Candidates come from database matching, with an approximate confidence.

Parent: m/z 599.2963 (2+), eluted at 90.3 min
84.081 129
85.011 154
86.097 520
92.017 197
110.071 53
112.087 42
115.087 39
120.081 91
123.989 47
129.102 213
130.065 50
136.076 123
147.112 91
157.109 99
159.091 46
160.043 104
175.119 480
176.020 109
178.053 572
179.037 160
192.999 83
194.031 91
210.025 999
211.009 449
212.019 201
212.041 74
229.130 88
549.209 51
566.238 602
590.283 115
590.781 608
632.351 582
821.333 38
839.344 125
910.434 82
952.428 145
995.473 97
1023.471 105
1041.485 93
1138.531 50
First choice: RMYDWSLAR - near certain, 99%
Precursor error: +1.7 ppm
Matched intensity: 51%
Bonds covered: 6 of 8
Precursor neutral mass: 1196.578 Da
Order not fixed by the main ion series: Y3-D4, W5-S6
Fragment matches: 590.781 = p-NH3^2+ | 566.238 = b4 | 632.351 = y5 | 86.097 = immonium L/I | 175.119 = y1 | 952.428 = b7 | 839.344 = b6 | 136.076 = immonium Y | 590.283 = p-H2O^2+ | 1023.471 = b8 | 157.109 = y1-H2O | 995.473 = a8 | 1041.485 = y8 | 229.130 = y2-NH3 | 910.434 = y7 | 549.209 = b4-NH3 | 159.091 = immonium W | 112.087 = immonium R-NH3 | 821.333 = b6-H2O

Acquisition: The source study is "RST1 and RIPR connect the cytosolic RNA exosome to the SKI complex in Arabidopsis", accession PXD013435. This sample is of Arabidopsis thaliana origin. Flower buds lysed in Tris/NaCl/Triton buffer; anti-GFP (or anti-HA control) magnetic microbead IP on MACS columns; on-bead elution, trypsin digestion; nanoLC-MS/MS on EASY-nLC 1000 with Q Exactive Plus. Sample conditions: strain: Col-0; material: flower buds. The sample was digested using trypsin.